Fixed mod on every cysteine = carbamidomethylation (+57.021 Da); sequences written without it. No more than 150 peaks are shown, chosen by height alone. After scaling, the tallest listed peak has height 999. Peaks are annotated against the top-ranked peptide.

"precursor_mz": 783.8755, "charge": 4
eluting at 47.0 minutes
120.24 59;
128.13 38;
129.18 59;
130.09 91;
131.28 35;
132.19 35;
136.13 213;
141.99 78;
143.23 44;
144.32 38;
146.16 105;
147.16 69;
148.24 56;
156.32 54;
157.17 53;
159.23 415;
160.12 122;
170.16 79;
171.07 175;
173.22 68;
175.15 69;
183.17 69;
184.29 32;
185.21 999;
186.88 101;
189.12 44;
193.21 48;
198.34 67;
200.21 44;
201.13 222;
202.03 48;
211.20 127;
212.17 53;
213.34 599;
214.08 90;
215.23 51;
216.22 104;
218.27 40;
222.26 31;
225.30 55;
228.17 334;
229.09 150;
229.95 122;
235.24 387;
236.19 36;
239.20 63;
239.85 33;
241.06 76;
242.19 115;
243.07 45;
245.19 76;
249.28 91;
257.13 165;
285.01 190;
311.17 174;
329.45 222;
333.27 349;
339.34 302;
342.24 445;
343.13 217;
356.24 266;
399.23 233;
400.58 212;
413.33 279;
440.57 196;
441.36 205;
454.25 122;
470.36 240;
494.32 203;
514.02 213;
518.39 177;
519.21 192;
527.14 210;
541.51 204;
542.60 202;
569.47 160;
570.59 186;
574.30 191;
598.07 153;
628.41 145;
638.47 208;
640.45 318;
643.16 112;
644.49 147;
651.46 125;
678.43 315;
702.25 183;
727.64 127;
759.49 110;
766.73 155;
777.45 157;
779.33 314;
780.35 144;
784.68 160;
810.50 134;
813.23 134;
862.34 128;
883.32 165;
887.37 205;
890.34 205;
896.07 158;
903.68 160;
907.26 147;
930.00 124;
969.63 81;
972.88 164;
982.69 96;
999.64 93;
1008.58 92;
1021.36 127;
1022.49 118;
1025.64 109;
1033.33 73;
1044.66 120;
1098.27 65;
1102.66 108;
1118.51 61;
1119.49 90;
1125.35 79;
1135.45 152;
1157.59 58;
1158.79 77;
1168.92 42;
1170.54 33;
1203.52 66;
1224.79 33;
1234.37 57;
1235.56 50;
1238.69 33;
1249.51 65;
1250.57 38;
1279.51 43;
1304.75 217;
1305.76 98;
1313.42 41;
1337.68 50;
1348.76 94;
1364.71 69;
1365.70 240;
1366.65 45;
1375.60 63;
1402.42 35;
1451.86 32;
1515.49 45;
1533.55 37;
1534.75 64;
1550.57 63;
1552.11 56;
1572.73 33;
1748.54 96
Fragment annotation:
| m/z | ion |
|---|---|
| 185.21 | a(2)+ |
| 213.34 | b(2)+ |
| 342.24 | b(3)+ |
| 159.23 | imm W |
| 333.27 | y(2)+ |
| 640.45 | b(7)+ |
| 678.43 | y(5)+ |
| 779.33 | y(6)+ |
| 413.33 | a(4)+ |
| 441.36 | b(4)+ |
| 494.32 | b(5)-H2O+ |
| 518.39 | y(4)+ |
| 569.47 | b(6)+ |
| 1135.45 | y(9)+ |
| 780.35 | y(6)+ isotope |
| 810.50 | b(9)-H2O+ |
| 454.25 | y(7)++ |
| 1025.64 | b(12)-H2O+ |
| 999.64 | b(20)++ |
| 1364.71 | y(11)+ |
| 1203.52 | y(21)++ |
| 1249.51 | y(10)+ |
| 1550.57 | y(12)+ |
| 1118.51 | y(9)-NH3+ |
| 129.18 | y(1)-H2O+ |
| 1337.68 | y(25)-H2O++ |
| 1250.57 | y(10)+ isotope |
Possible sequences:
1. IVEVAGASTASGAIVQQWDNNNQTCGQWK (0.99)
Theoretical neutral mass: 3131.4731 Da
Precursor error: -0.1 ppm
Explained intensity: 30%
Measured neutral mass: 3131.473 Da

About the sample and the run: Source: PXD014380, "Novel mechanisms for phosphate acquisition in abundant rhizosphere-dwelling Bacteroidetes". Sample organism: Flavobacterium sp. 316. Recorded for this sample: strain: DSM2064 (UW101); treatment: phosphate replete; dose: 1.4 mM KH2PO4; medium: Minimal A medium with glucose. The enzyme used for digestion was trypsin. The instrument used was Orbitrap Fusion ETD. Expect fragment mass errors of up to 0.5 m/z.